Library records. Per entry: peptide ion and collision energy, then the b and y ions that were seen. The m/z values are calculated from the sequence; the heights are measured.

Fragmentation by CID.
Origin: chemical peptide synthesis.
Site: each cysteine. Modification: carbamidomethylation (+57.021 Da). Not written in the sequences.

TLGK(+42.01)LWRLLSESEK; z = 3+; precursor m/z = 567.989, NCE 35
215.14	6	b2
363.19	1	y3
442.27	2	b4
449.27	3	b7^2
481.27	4	y8^2
492.23	2	y4
505.81	4	b8^2
555.35	3	b5
562.35	6	b9^2
574.31	2	y9^2
579.26	6	y5
630.85	5	y10^2
692.35	2	y6
715.90	3	y11^2
744.41	100	y12^2
778.43	1	b13^2
800.96	3	y13^2
805.43	2	y7

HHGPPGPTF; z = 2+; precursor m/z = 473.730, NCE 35
166.09	9	y1
215.10	1	b4^2
267.13	2	y2
275.13	36	b2
292.14	2	b6^2
332.15	14	b3
340.67	15	b7^2
364.19	16	y3
391.19	100	b8^2
421.21	9	y4
429.20	4	b4
518.26	11	y5
526.25	6	b5
583.27	25	b6
615.31	21	y6
672.34	27	y7
680.33	2	b7
781.37	10	b8

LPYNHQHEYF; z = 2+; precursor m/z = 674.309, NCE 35
329.15	8	y2
377.19	1	b6^2
445.72	5	b7^2
458.19	2	y3
487.71	2	y7^2
488.25	3	b4
510.24	35	b8^2
569.24	12	y8^2
591.77	100	b9^2
595.25	6	y4
617.77	36	y9^2
625.31	9	b5
723.31	2	y5
753.37	5	b6
860.37	3	y6
890.43	10	b7
974.41	4	y7
1019.47	13	b8
1137.47	4	y8

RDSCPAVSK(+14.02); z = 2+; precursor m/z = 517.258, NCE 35
161.13	10	y1
248.16	60	y2
260.10	4	b4^2
272.14	41	b2
308.63	7	b5^2
338.18	6	y6^2
344.15	14	b6^2
347.23	22	y3
359.17	8	b3
393.68	2	b7^2
418.27	16	y4
437.20	17	b8^2
439.21	23	y8^2
519.20	2	b4
616.25	2	b5
675.35	13	y6
687.29	49	b6
762.38	56	y7
786.36	100	b7
873.39	53	b8
877.41	28	y8

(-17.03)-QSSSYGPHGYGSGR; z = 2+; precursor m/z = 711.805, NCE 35
232.14	2	y2
286.10	1	b3
319.17	4	y3
367.17	11	y7^2
373.14	6	b4
376.19	24	y4
415.70	5	y8^2
442.68	3	b9^2
444.21	20	y9^2
524.21	5	b10^2
525.74	29	y10^2
536.20	2	b5
539.26	26	y5
569.26	13	y11^2
593.22	7	b6
596.28	100	y6
612.77	9	y12^2
624.75	11	b13^2
656.29	1	y13^2
690.27	9	b7
733.34	14	y7
827.33	48	b8
830.39	45	y8
884.35	16	b9
887.41	69	y9
1047.42	22	b10
1050.48	6	y10
1104.44	4	b11
1191.47	2	b12
1248.49	2	b13

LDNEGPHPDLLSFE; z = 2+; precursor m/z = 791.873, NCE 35
229.12	1	b2
295.13	42	y2
343.16	3	b3
382.16	19	y3
472.20	9	b4
479.24	1	y8^2
488.21	1	b9^2
495.24	8	y4
527.76	2	y9^2
529.23	2	b5
544.75	2	b10^2
556.27	3	y10^2
601.30	4	b11^2
608.33	8	y5
620.80	1	y11^2
626.28	4	b6
644.81	23	b12^2
677.82	25	y12^2
718.35	57	b13^2
723.36	2	y6
735.33	13	y13^2
763.34	35	b7
820.41	21	y7
860.39	6	b8
957.47	5	y8
975.42	18	b9
1054.52	11	y9
1088.50	32	b10
1111.54	37	y10
1201.58	100	b11
1240.58	4	y11
1288.62	55	b12
1354.63	4	y12
1435.69	5	b13
1469.65	1	y13

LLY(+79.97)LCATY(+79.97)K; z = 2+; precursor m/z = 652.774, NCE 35
227.18	8	b2
281.62	1	y4^2
390.14	13	y2
418.17	3	y6^2
470.21	64	b3
491.19	24	y3
539.69	16	y7^2
562.23	25	y4
583.29	17	b4
596.23	42	y8^2
722.26	29	y5
743.32	9	b5
814.36	7	b6
835.34	60	y6
915.40	5	b7
1078.37	100	y7
1158.43	5	b8
1191.46	4	y8

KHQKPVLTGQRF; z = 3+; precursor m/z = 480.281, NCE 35
266.16	4	b2
304.66	1	y5^2
359.72	4	b6^2
394.22	6	b3
416.26	7	b7^2
450.25	3	y3
459.26	3	y8^2
466.79	2	b8^2
507.27	10	y4
522.31	2	b4
523.31	2	y9^2
587.34	4	y10^2
608.32	17	y5
637.38	2	b11^2
655.87	100	y11^2
721.40	7	y6
917.52	5	y8
1045.62	2	y9

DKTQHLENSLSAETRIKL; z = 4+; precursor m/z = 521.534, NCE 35
173.09	1	b3^2
187.14	3	y3^2
210.81	1	y5^3
241.80	7	b6^3
244.13	5	b2
260.20	9	y2
277.51	3	y7^3
305.65	7	b5^2
315.72	29	y5^2
344.21	2	y9^3
345.18	3	b3
351.84	6	b9^3
362.19	7	b6^2
373.28	3	y3
380.24	5	y6^2
389.53	3	b10^3
411.24	2	y11^3
415.76	14	y7^2
418.54	6	b11^3
426.71	8	b7^2
442.22	6	b12^3
454.25	6	y12^3
459.27	21	y8^2
473.24	7	b4
483.74	93	b8^2
485.24	5	b13^3
491.95	15	y13^3
515.82	4	y9^2
527.25	9	b9^2
529.38	5	y4
537.63	9	y14^3
559.33	12	y10^2
570.95	11	b15^3
580.32	4	y15^3
583.79	16	b10^2
608.65	20	b16^3
610.29	18	b5
614.00	100	y16^3
616.35	40	y11^2
627.31	9	b11^2
630.43	13	y5
651.34	16	b17^3
656.70	3	y17^3
662.83	6	b12^2
680.88	42	y12^2
723.38	4	b6
727.35	14	b13^2
737.42	20	y13^2
759.47	8	y6
805.95	6	y14^2
830.51	12	y7
852.42	2	b7
855.92	4	b15^2
912.47	7	b16^2
917.54	9	y8

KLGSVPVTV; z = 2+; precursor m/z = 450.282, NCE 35
219.13	56	y2
242.19	2	b2
318.20	2	y3
386.24	8	b4
391.74	45	b8^2
415.26	74	y4
485.31	70	b5
514.32	5	y5
582.36	2	b6
601.36	2	y6
658.38	3	y7
681.43	100	b7
782.48	78	b8

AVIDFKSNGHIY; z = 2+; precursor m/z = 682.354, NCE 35
284.20	4	b3
295.17	7	y2
345.66	2	y6^2
399.22	9	b4
432.22	3	y3
483.25	14	y8^2
489.25	3	y4
535.27	100	b10^2
540.76	12	y9^2
546.29	8	b5
591.82	54	b11^2
597.30	65	y10^2
603.29	3	y5
646.84	6	y11^2
674.39	17	b6
690.32	9	y6
761.42	2	b7
818.42	15	y7
875.46	3	b8
932.48	5	b9
965.48	19	y8
1069.54	20	b10
1080.51	21	y9
1182.63	3	b11
1193.59	11	y10

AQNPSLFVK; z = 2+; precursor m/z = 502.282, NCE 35
200.10	39	b2
246.18	2	y2
297.19	4	y5^2
314.15	18	b3
393.25	3	y3
402.73	6	y7^2
466.76	4	y8^2
593.37	2	y5
611.31	2	b6
690.42	54	y6
758.38	2	b7
804.46	100	y7
857.45	7	b8

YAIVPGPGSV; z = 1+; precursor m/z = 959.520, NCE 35
359.19	5	y4
416.21	2	y5
513.27	100	y6
601.33	2	b6
612.34	12	y7
755.41	5	b8
842.44	12	b9